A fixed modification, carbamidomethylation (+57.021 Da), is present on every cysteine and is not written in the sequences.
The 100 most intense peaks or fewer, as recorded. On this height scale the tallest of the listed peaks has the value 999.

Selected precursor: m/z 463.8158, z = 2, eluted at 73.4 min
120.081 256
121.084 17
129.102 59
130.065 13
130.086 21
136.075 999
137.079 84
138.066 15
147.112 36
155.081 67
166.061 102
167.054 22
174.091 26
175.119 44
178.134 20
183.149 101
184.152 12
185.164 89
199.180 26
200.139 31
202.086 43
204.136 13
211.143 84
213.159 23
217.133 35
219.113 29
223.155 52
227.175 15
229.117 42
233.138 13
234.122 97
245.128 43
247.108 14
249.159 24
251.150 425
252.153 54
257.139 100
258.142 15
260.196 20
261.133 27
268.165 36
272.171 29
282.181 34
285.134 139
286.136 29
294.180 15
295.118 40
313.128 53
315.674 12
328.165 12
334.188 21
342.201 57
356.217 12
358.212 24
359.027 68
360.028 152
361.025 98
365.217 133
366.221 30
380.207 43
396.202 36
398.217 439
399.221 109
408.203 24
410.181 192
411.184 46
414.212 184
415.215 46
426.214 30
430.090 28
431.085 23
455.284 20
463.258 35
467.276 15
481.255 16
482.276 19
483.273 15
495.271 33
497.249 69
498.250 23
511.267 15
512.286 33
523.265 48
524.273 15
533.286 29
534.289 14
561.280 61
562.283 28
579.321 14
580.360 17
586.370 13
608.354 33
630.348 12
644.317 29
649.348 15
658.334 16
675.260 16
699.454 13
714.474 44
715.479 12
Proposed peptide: LVVELLIK
P(correct): 0.90
Modifications: none
Monoisotopic mass: 925.6212 Da
Error: -4.5 ppm
Intensity explained: 5%
Cleavages seen: 3 of 7
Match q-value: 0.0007
From protein: N-chimaerin (Chn1, Q91V57)
Location: 446-453
Precursor neutral mass: 925.617 Da
Residues whose order the peaks leave open: L1-V2, V3-L6
Labelled peaks: 129.102 y_1-H2O; 130.086 y_1-NH3; 147.112 y_1; 185.164 a_2; 213.159 b_2; 260.196 y_2; 714.474 y_6; 715.479 y_6 isotope

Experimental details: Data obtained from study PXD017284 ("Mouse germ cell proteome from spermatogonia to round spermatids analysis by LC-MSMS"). Species: Mus musculus. Recorded for this sample: material: male germ cells; fraction: fraction 5. The proteins were cleaved with trypsin. Which instrument and fragmentation? Q Exactive HF and HCD.